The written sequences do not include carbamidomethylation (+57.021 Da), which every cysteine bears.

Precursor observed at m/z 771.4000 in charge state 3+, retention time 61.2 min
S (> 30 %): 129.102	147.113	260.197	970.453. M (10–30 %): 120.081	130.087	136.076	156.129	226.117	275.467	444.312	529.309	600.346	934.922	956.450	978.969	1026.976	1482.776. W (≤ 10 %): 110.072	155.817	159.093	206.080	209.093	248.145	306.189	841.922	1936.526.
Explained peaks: 147.11 -> y1 +K | 260.20 -> y2 +L | 444.31 -> y4 +AI | 1482.78 -> y12 | 978.97 -> y16(2+) | 934.92 -> b15(2+) | 970.45 -> b16(2+) +A | 1026.98 -> b17(2+) +I | 129.10 -> y1-18 | 130.09 -> y1-17 | 226.12 -> b2-17 | 120.08 -> F immonium
Best candidate: KNINCSIEESFQRFDAILK - 0.90
Elemental formula: C101H162N28O32S; Precursor mass error: +6.5 ppm; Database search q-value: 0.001; From protein: Hydroxymethylglutaryl-CoA lyase, mitochondrial (HMGCL, P35914); Order not shown by the fragments: K1-I3, N4-I7, E8-D15

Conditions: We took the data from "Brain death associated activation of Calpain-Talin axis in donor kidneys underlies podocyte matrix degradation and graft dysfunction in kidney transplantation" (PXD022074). The sample derives from Homo sapiens. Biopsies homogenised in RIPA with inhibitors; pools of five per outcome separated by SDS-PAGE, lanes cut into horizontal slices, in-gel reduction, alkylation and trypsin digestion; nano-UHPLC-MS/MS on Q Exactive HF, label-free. Sample conditions: run type: fraction series; material: kidney cortex biopsy, pooled; fraction: gel slice 17. Enzymatic digestion was performed using trypsin. Mass spectrometer used: Q Exactive HF.